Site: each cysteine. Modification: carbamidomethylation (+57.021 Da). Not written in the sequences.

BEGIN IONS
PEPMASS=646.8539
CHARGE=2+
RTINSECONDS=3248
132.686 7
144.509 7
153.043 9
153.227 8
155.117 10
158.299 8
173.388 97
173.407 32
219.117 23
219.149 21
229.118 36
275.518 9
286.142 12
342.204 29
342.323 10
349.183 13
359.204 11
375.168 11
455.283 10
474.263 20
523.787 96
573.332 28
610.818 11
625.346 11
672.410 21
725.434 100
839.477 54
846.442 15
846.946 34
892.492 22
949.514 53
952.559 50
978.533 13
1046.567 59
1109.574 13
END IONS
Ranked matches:
1. FVPGGYVVALDR - 99%
PTMs: none | Molecular formula: C61H93N15O16 | Theoretical neutral mass: 1291.6925 Da | Precursor mass error: +0.6 ppm | Share of listed intensity explained: 32% | Bonds covered: 5 of 11 | From protein: Demethylrebeccamycin-D-glucose O-methyltransferase (rebM, A0A0D8FR46) | Residues: 56-67 | Order not fixed by the main ion series: F1-V2, G5-Y6, V8-R12
Identified fragments: 219.149 a2+ | 375.168 internal PGGY | 523.787 y10++ | 573.332 y5+ | 672.410 y6+ | 892.492 y8+ | 949.514 y9+ | 1046.567 y10+

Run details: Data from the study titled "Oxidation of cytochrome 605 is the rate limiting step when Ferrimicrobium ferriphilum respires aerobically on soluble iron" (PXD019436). The analysed material came from Ferrimicrobium acidiphilum DSM 19497. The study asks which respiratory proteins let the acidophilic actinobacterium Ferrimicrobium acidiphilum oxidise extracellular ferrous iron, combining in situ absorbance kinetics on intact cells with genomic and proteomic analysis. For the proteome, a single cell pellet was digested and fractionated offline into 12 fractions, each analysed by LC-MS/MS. Recorded for this sample: run type: fraction series; strain: DSM 19497; material: cells; fraction: basic reverse phase fraction 12. The protease used was trypsin. Fragment spectra were generated by HCD and measured on Orbitrap Fusion.